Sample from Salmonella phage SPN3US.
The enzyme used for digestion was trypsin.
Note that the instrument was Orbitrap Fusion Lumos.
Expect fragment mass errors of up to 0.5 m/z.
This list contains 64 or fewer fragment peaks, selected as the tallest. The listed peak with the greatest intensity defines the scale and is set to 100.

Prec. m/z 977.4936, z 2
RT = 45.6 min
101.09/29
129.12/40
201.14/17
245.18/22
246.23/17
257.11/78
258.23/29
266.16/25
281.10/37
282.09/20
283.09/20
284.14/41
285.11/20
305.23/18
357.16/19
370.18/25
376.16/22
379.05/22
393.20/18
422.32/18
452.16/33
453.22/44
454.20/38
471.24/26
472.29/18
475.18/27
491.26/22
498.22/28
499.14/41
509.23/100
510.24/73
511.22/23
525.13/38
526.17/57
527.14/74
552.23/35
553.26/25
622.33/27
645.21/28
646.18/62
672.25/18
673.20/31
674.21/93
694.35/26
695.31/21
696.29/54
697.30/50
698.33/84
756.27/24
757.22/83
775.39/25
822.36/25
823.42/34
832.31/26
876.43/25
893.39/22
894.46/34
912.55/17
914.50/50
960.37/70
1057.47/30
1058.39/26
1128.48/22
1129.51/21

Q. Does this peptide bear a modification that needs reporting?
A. No, there is none to report.

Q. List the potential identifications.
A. GAQLTVEQAYAGAGQPQHK
How sure: secure, 99%

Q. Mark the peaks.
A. 101.09: a2 | 129.12: b2 | 257.11: b3 | 266.16: y2-H2O | 284.14: y2 | 370.18: b4 | 453.22: b5-H2O | 471.24: b5 | 491.26: y4-H2O | 509.23: y4 | 552.23: b6-H2O | 694.35: y6 | 822.36: y8 | 876.43: y9-NH3 | 893.39: y9

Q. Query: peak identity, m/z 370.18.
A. m/z 370.18, ion b4, the first 4 residues (GAQL), charge 1+.

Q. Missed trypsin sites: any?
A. No site was missed.